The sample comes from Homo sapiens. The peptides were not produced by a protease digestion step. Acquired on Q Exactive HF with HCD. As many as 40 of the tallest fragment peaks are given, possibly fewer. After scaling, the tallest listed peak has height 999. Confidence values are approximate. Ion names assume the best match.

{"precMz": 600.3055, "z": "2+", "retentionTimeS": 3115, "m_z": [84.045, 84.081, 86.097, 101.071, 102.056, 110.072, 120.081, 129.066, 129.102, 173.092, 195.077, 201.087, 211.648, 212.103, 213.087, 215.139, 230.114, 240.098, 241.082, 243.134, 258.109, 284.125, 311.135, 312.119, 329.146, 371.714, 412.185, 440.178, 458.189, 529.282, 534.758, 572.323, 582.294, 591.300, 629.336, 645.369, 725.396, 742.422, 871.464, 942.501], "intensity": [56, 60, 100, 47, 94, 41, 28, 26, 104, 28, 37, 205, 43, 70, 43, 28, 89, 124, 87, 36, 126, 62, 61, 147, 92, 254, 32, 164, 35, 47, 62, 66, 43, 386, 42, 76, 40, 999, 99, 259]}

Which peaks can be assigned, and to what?
645.37 is y6, 742.42 is y7, 371.71 is y7++, 871.46 is y8, 942.50 is y9, 258.11 is b2, 329.15 is b3, 458.19 is b4, 534.76 is b10++, 725.40 is y7-NH3, 240.10 is b2-H2O, 241.08 is b2-NH3, 311.14 is b3-H2O, 312.12 is b3-NH3, 440.18 is b4-H2O, 101.07 is a1, 230.11 is a2, 591.30 is precursor-H2O++, 173.09 is internal EA-CO, 201.09 is internal EA, 284.13 is internal EPG, 84.05 is immonium E-H2O, 86.10 is immonium L/I, 102.06 is immonium E

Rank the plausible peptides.
QEAEPGSRVNL
Confidence in the match: firm, 99%

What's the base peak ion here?
m/z 742.422 is labelled y7, which refers to the last 7 residues (PGSRVNL), charge 1+.